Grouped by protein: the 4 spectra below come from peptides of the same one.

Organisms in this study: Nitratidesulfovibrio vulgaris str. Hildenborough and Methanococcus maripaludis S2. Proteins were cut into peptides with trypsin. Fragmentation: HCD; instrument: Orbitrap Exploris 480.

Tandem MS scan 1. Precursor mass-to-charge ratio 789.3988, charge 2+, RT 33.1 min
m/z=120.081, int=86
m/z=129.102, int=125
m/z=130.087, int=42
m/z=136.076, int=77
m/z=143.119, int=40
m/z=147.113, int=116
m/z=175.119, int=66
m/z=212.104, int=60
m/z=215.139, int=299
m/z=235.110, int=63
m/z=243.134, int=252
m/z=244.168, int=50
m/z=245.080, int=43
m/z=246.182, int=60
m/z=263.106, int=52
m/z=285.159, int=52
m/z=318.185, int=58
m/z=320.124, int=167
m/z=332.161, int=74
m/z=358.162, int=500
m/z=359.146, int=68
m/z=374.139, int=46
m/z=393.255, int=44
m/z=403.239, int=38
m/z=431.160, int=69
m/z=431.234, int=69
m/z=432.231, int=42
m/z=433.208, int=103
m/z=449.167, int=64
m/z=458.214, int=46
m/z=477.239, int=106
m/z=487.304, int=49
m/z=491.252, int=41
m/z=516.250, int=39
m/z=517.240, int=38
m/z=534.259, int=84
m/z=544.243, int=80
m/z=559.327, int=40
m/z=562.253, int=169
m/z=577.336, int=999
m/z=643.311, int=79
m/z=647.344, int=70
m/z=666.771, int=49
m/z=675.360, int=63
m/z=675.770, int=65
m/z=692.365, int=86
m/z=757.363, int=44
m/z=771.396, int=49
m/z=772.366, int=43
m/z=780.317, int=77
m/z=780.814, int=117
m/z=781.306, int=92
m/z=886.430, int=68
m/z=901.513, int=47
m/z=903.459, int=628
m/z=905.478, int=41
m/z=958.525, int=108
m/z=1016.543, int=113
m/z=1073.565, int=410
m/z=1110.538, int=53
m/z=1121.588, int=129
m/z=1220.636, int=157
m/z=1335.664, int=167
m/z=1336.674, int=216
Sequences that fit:
1. LEDFGINPDPSFVK | secure
Fragment annotation:
m/z=120.081, int=86, ann=immonium F
m/z=129.102, int=125, ann=y1-H2O
m/z=130.087, int=42, ann=y1-NH3
m/z=136.076, int=77, ann=unassigned
m/z=143.119, int=40, ann=unassigned
m/z=147.113, int=116, ann=y1
m/z=175.119, int=66, ann=unassigned
m/z=212.104, int=60, ann=NP internal
m/z=215.139, int=299, ann=a2
m/z=235.110, int=63, ann=SF internal
m/z=243.134, int=252, ann=b2
m/z=244.168, int=50, ann=unassigned
m/z=245.080, int=43, ann=unassigned
m/z=246.182, int=60, ann=y2
m/z=263.106, int=52, ann=DF internal
m/z=285.159, int=52, ann=unassigned
m/z=318.185, int=58, ann=unassigned
m/z=320.124, int=167, ann=DFG internal
m/z=332.161, int=74, ann=PSF internal
m/z=358.162, int=500, ann=b3
m/z=359.146, int=68, ann=unassigned
m/z=374.139, int=46, ann=unassigned
m/z=393.255, int=44, ann=y3
m/z=403.239, int=38, ann=unassigned
m/z=431.160, int=69, ann=unassigned
m/z=431.234, int=69, ann=unassigned
m/z=432.231, int=42, ann=unassigned
m/z=433.208, int=103, ann=DFGI internal
m/z=449.167, int=64, ann=EDFG internal
m/z=458.214, int=46, ann=unassigned
m/z=477.239, int=106, ann=unassigned
m/z=487.304, int=49, ann=unassigned
m/z=491.252, int=41, ann=unassigned
m/z=516.250, int=39, ann=unassigned
m/z=517.240, int=38, ann=unassigned
m/z=534.259, int=84, ann=a5
m/z=544.243, int=80, ann=b5-H2O
m/z=559.327, int=40, ann=y5-H2O
m/z=562.253, int=169, ann=b5
m/z=577.336, int=999, ann=y5
m/z=643.311, int=79, ann=PDPSFV internal
m/z=647.344, int=70, ann=unassigned
m/z=666.771, int=49, ann=unassigned
m/z=675.360, int=63, ann=unassigned
m/z=675.770, int=65, ann=unassigned
m/z=692.365, int=86, ann=y6
m/z=757.363, int=44, ann=unassigned
m/z=771.396, int=49, ann=unassigned
m/z=772.366, int=43, ann=unassigned
m/z=780.317, int=77, ann=unassigned
m/z=780.814, int=117, ann=unassigned
m/z=781.306, int=92, ann=unassigned
m/z=886.430, int=68, ann=b8
m/z=901.513, int=47, ann=unassigned
m/z=903.459, int=628, ann=y8
m/z=905.478, int=41, ann=unassigned
m/z=958.525, int=108, ann=unassigned
m/z=1016.543, int=113, ann=y9
m/z=1073.565, int=410, ann=y10
m/z=1110.538, int=53, ann=unassigned
m/z=1121.588, int=129, ann=unassigned
m/z=1220.636, int=157, ann=y11
m/z=1335.664, int=167, ann=y12
m/z=1336.674, int=216, ann=y12 13C

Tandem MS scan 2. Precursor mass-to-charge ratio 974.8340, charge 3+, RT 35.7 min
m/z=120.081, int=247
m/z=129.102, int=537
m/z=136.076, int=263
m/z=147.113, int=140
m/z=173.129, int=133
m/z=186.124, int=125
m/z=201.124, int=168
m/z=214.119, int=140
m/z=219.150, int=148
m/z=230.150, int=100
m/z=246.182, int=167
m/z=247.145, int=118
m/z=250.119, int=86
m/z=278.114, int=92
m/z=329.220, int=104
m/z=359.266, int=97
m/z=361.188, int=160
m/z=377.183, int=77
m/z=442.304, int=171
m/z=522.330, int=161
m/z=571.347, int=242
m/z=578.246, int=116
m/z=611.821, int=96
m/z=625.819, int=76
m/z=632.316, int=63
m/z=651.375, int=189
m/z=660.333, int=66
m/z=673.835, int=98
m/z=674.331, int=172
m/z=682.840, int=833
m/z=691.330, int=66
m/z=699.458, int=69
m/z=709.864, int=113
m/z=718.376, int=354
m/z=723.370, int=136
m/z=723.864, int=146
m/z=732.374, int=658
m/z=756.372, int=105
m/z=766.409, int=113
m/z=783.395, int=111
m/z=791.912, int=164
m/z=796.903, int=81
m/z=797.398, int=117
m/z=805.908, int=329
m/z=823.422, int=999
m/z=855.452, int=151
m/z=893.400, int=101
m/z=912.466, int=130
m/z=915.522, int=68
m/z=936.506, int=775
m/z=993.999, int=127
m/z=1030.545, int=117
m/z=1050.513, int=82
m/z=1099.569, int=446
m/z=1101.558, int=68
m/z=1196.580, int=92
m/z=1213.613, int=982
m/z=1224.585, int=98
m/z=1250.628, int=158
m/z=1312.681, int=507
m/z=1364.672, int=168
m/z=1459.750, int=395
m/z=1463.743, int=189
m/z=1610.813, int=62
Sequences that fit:
1. VTKIEKTDDGYNVFVNYLGDEYIVK | secure
Fragment annotation:
m/z=120.081, int=247, ann=immonium F
m/z=129.102, int=537, ann=y1-H2O
m/z=136.076, int=263, ann=immonium Y
m/z=147.113, int=140, ann=y1
m/z=173.129, int=133, ann=a2
m/z=186.124, int=125, ann=NV-CO internal
m/z=201.124, int=168, ann=b2
m/z=214.119, int=140, ann=NV internal
m/z=219.150, int=148, ann=VF-CO internal
m/z=230.150, int=100, ann=TK internal
m/z=246.182, int=167, ann=y2
m/z=247.145, int=118, ann=VF internal
m/z=250.119, int=86, ann=YN-CO internal
m/z=278.114, int=92, ann=YN internal
m/z=329.220, int=104, ann=b3
m/z=359.266, int=97, ann=y3
m/z=361.188, int=160, ann=NVF internal
m/z=377.183, int=77, ann=YNV internal
m/z=442.304, int=171, ann=b4
m/z=522.330, int=161, ann=y4
m/z=571.347, int=242, ann=b5
m/z=578.246, int=116, ann=unassigned
m/z=611.821, int=96, ann=unassigned
m/z=625.819, int=76, ann=b11^2+
m/z=632.316, int=63, ann=unassigned
m/z=651.375, int=189, ann=y5
m/z=660.333, int=66, ann=unassigned
m/z=673.835, int=98, ann=b12-H2O^2+
m/z=674.331, int=172, ann=b12-NH3^2+
m/z=682.840, int=833, ann=b12^2+
m/z=691.330, int=66, ann=unassigned
m/z=699.458, int=69, ann=unassigned
m/z=709.864, int=113, ann=unassigned
m/z=718.376, int=354, ann=unassigned
m/z=723.370, int=136, ann=b13-H2O^2+
m/z=723.864, int=146, ann=b13-NH3^2+
m/z=732.374, int=658, ann=b13^2+
m/z=756.372, int=105, ann=unassigned
m/z=766.409, int=113, ann=unassigned
m/z=783.395, int=111, ann=unassigned
m/z=791.912, int=164, ann=unassigned
m/z=796.903, int=81, ann=b14-H2O^2+
m/z=797.398, int=117, ann=b14-NH3^2+
m/z=805.908, int=329, ann=b14^2+
m/z=823.422, int=999, ann=y7
m/z=855.452, int=151, ann=unassigned
m/z=893.400, int=101, ann=unassigned
m/z=912.466, int=130, ann=b16^2+
m/z=915.522, int=68, ann=b8
m/z=936.506, int=775, ann=y8
m/z=993.999, int=127, ann=b17^2+
m/z=1030.545, int=117, ann=b9
m/z=1050.513, int=82, ann=unassigned
m/z=1099.569, int=446, ann=y9
m/z=1101.558, int=68, ann=unassigned
m/z=1196.580, int=92, ann=y10-NH3
m/z=1213.613, int=982, ann=y10
m/z=1224.585, int=98, ann=unassigned
m/z=1250.628, int=158, ann=b11
m/z=1312.681, int=507, ann=y11
m/z=1364.672, int=168, ann=b12
m/z=1459.750, int=395, ann=y12
m/z=1463.743, int=189, ann=b13
m/z=1610.813, int=62, ann=b14

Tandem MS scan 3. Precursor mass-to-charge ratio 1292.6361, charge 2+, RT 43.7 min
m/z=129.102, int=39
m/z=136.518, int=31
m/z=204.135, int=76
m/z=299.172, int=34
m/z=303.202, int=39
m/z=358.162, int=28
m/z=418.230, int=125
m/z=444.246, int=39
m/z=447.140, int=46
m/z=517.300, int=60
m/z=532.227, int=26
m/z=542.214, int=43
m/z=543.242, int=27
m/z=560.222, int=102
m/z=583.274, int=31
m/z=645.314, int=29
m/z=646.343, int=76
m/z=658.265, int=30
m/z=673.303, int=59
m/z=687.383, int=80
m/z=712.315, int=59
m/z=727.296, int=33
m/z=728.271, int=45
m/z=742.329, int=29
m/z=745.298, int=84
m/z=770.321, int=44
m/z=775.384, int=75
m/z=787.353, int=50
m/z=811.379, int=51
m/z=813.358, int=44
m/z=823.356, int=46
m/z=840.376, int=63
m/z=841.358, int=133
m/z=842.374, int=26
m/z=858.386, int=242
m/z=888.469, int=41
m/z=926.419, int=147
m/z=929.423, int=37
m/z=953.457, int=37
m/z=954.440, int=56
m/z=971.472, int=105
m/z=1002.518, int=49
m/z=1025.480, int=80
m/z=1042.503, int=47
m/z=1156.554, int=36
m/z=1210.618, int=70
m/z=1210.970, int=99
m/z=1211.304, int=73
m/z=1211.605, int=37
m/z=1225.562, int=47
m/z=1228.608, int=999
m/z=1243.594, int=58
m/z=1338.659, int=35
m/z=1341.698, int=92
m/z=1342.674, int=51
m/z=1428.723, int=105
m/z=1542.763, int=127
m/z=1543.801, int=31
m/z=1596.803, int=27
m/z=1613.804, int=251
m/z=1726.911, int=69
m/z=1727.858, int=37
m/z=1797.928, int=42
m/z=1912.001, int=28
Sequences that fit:
1. LSDDELNAIANSIPENLEEVDVGK | secure
Fragment annotation:
m/z=129.102, int=39, ann=y1-H2O
m/z=136.518, int=31, ann=unassigned
m/z=204.135, int=76, ann=y2
m/z=299.172, int=34, ann=LNA internal
m/z=303.202, int=39, ann=y3
m/z=358.162, int=28, ann=DEL internal
m/z=418.230, int=125, ann=y4
m/z=444.246, int=39, ann=unassigned
m/z=447.140, int=46, ann=SDDE internal
m/z=517.300, int=60, ann=y5
m/z=532.227, int=26, ann=a5
m/z=542.214, int=43, ann=b5-H2O
m/z=543.242, int=27, ann=unassigned
m/z=560.222, int=102, ann=b5
m/z=583.274, int=31, ann=PENLE internal
m/z=645.314, int=29, ann=a6
m/z=646.343, int=76, ann=y6
m/z=658.265, int=30, ann=unassigned
m/z=673.303, int=59, ann=b6
m/z=687.383, int=80, ann=unassigned
m/z=712.315, int=59, ann=PENLEE internal
m/z=727.296, int=33, ann=unassigned
m/z=728.271, int=45, ann=unassigned
m/z=742.329, int=29, ann=unassigned
m/z=745.298, int=84, ann=unassigned
m/z=770.321, int=44, ann=b7-NH3
m/z=775.384, int=75, ann=y7
m/z=787.353, int=50, ann=b7
m/z=811.379, int=51, ann=unassigned
m/z=813.358, int=44, ann=unassigned
m/z=823.356, int=46, ann=unassigned
m/z=840.376, int=63, ann=b8-H2O
m/z=841.358, int=133, ann=b8-NH3
m/z=842.374, int=26, ann=unassigned
m/z=858.386, int=242, ann=b8
m/z=888.469, int=41, ann=y8
m/z=926.419, int=147, ann=unassigned
m/z=929.423, int=37, ann=unassigned
m/z=953.457, int=37, ann=b9-H2O
m/z=954.440, int=56, ann=b9-NH3
m/z=971.472, int=105, ann=b9
m/z=1002.518, int=49, ann=y9
m/z=1025.480, int=80, ann=b10-NH3
m/z=1042.503, int=47, ann=b10
m/z=1156.554, int=36, ann=b11
m/z=1210.618, int=70, ann=unassigned
m/z=1210.970, int=99, ann=unassigned
m/z=1211.304, int=73, ann=unassigned
m/z=1211.605, int=37, ann=unassigned
m/z=1225.562, int=47, ann=b12-H2O
m/z=1228.608, int=999, ann=y11
m/z=1243.594, int=58, ann=b12
m/z=1338.659, int=35, ann=b13-H2O
m/z=1341.698, int=92, ann=y12
m/z=1342.674, int=51, ann=unassigned
m/z=1428.723, int=105, ann=y13
m/z=1542.763, int=127, ann=y14
m/z=1543.801, int=31, ann=unassigned
m/z=1596.803, int=27, ann=unassigned
m/z=1613.804, int=251, ann=y15
m/z=1726.911, int=69, ann=y16
m/z=1727.858, int=37, ann=unassigned
m/z=1797.928, int=42, ann=y17
m/z=1912.001, int=28, ann=unassigned

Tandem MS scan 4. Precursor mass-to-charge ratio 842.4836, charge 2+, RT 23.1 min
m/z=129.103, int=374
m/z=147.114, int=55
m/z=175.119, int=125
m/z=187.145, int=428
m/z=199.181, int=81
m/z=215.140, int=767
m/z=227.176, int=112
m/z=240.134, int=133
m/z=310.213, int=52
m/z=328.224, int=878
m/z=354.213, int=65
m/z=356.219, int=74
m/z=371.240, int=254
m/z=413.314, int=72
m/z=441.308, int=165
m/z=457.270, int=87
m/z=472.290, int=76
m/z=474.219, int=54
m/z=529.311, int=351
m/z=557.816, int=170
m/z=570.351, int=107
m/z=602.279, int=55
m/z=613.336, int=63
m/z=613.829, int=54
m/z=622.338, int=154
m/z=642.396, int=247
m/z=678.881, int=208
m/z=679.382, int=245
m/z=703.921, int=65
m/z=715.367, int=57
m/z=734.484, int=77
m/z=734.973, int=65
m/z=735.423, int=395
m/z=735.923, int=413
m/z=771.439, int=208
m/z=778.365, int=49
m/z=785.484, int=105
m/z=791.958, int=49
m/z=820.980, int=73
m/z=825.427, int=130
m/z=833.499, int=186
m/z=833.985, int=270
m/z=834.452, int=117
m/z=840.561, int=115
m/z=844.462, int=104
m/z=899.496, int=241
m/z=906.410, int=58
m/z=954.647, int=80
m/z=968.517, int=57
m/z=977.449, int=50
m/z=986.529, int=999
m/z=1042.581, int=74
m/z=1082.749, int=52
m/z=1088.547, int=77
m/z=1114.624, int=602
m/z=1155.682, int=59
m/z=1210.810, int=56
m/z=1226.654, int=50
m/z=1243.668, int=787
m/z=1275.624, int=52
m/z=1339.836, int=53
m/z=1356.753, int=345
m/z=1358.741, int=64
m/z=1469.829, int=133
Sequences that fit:
1. TLLIEKSQEIGTPVR | probable
Fragment annotation:
m/z=129.103, int=374, ann=unassigned
m/z=147.114, int=55, ann=unassigned
m/z=175.119, int=125, ann=y1
m/z=187.145, int=428, ann=a2
m/z=199.181, int=81, ann=LL-CO internal
m/z=215.140, int=767, ann=b2
m/z=227.176, int=112, ann=LL internal
m/z=240.134, int=133, ann=unassigned
m/z=310.213, int=52, ann=b3-H2O
m/z=328.224, int=878, ann=b3
m/z=354.213, int=65, ann=y3-NH3
m/z=356.219, int=74, ann=LIE internal
m/z=371.240, int=254, ann=y3
m/z=413.314, int=72, ann=a4
m/z=441.308, int=165, ann=b4
m/z=457.270, int=87, ann=b8^2+
m/z=472.290, int=76, ann=y4
m/z=474.219, int=54, ann=unassigned
m/z=529.311, int=351, ann=y5
m/z=557.816, int=170, ann=y10^2+
m/z=570.351, int=107, ann=b5
m/z=602.279, int=55, ann=unassigned
m/z=613.336, int=63, ann=y11-H2O^2+
m/z=613.829, int=54, ann=y11-NH3^2+
m/z=622.338, int=154, ann=y11^2+
m/z=642.396, int=247, ann=y6
m/z=678.881, int=208, ann=y12^2+
m/z=679.382, int=245, ann=y12^2+ 13C
m/z=703.921, int=65, ann=unassigned
m/z=715.367, int=57, ann=unassigned
m/z=734.484, int=77, ann=unassigned
m/z=734.973, int=65, ann=unassigned
m/z=735.423, int=395, ann=y13^2+
m/z=735.923, int=413, ann=y13^2+ 13C
m/z=771.439, int=208, ann=y7
m/z=778.365, int=49, ann=unassigned
m/z=785.484, int=105, ann=b7
m/z=791.958, int=49, ann=y14^2+
m/z=820.980, int=73, ann=unassigned
m/z=825.427, int=130, ann=unassigned
m/z=833.499, int=186, ann=unassigned
m/z=833.985, int=270, ann=unassigned
m/z=834.452, int=117, ann=unassigned
m/z=840.561, int=115, ann=unassigned
m/z=844.462, int=104, ann=unassigned
m/z=899.496, int=241, ann=y8
m/z=906.410, int=58, ann=unassigned
m/z=954.647, int=80, ann=unassigned
m/z=968.517, int=57, ann=y9-H2O
m/z=977.449, int=50, ann=unassigned
m/z=986.529, int=999, ann=y9
m/z=1042.581, int=74, ann=b9
m/z=1082.749, int=52, ann=unassigned
m/z=1088.547, int=77, ann=unassigned
m/z=1114.624, int=602, ann=y10
m/z=1155.682, int=59, ann=unassigned
m/z=1210.810, int=56, ann=unassigned
m/z=1226.654, int=50, ann=unassigned
m/z=1243.668, int=787, ann=y11
m/z=1275.624, int=52, ann=unassigned
m/z=1339.836, int=53, ann=unassigned
m/z=1356.753, int=345, ann=y12
m/z=1358.741, int=64, ann=unassigned
m/z=1469.829, int=133, ann=y13

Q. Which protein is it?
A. Digeranylgeranylglycerophospholipid reductase (MMP0388, Q6M083, Methanococcus maripaludis).

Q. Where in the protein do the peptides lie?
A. TLLIEKSQEIGTPVR (33-47), LEDFGINPDPSFVK (55-68), VTKIEKTDDGYNVFVNYLGDEYIVK (122-146), LSDDELNAIANSIPENLEEVDVGK (347-370).

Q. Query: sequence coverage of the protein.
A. 78 out of 390 residues (20%).